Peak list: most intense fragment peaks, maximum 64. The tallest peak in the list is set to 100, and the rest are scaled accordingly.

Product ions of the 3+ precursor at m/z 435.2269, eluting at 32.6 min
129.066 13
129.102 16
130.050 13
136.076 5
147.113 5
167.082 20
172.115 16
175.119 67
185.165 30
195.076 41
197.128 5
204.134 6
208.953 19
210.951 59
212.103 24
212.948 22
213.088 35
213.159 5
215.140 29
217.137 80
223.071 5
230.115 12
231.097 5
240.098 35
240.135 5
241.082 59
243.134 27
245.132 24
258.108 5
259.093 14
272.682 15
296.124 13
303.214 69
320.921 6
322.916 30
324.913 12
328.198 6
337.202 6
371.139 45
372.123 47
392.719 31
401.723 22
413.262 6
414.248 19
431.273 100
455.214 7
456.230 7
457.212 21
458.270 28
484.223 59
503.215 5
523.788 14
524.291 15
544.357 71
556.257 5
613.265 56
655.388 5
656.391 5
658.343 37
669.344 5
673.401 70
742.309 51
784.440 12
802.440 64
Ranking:
  QEMIEELQKR: high, 99%
Mods: none
Molecular formula: C54H94N16O19S
Precursor error: -1.0 ppm
Matched intensity: 70%
Cleavages seen: 8 of 9
Protein: General transcription and DNA repair factor IIH helicase/translocase subunit XPB (ERCC3, P19447)
Protein positions: 274-283
Order not shown by the fragments: Q1-E2
Explained peaks: 175.12 [y1] | 303.21 [y2] | 431.27 [y3] | 544.36 [y4] | 272.68 [y4++] | 673.40 [y5] | 337.20 [y5++] | 802.44 [y6] | 401.72 [y6++] | 458.27 [y7++] | 523.79 [y8++] | 258.11 [b2] | 413.26 [y3-H2O] | 414.25 [y3-NH3] | 655.39 [y5-H2O] | 328.20 [y5-H2O++] | 784.44 [y6-H2O] | 392.72 [y6-H2O++] | 240.10 [b2-H2O] | 241.08 [b2-NH3] | 371.14 [b3-H2O] | 372.12 [b3-NH3] | 484.22 [b4-H2O] | 613.27 [b5-H2O] | 742.31 [b6-H2O] | 230.12 [a2] | 215.14 [internal IE-CO] | 217.14 [internal MI-CO] | 231.10 [internal EE-CO] | 243.13 [internal IE] | 245.13 [internal MI] | 259.09 [internal EE] | 503.22 [internal EMIE] | 524.29 [y8++ isotope]

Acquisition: The sample was taken from Homo sapiens. Enzymatic digestion was performed using trypsin. Acquired with HCD fragmentation.